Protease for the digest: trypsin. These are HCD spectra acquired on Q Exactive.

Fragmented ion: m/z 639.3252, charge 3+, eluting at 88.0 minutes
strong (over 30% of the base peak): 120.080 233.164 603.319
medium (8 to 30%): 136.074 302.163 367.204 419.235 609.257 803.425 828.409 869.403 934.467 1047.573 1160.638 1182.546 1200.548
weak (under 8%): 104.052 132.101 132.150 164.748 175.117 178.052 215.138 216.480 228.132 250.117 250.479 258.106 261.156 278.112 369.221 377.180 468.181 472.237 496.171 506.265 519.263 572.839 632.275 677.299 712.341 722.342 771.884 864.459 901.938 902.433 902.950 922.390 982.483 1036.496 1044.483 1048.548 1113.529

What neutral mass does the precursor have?
A neutral mass of 1914.954 Da follows from (m/z − 1.00728) × 3.

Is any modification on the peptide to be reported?
No, none.

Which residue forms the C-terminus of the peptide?
R, arginine.

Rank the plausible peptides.
1) LFDGDAHLLMSIPSPFR	99%

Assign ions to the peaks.
104.052 (imm. M); 120.080 (imm. F); 175.117 (y1+); 233.164 (a2+); 261.156 (b2+); 302.163 (y5++); 419.235 (y3+); 506.265 (y4+); 603.319 (y5+); 803.425 (y7+); 828.409 (y15++); 869.403 (b8+); 901.938 (y16++); 902.433 (y16++ isotope); 934.467 (y8+); 982.483 (b9+); 1113.529 (b10+); 1160.638 (y10+); 1182.546 (b11-H2O+); 1200.548 (b11+)

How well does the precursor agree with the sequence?
Using the theoretical m/z of 639.3293, one obtains an error of -6.5 ppm.

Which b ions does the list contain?
b2, b8, b9, b10 and b11.

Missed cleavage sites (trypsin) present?
Zero.

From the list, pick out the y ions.
y1, y3, y4, y5, y7, y8, y10, y15 and y16.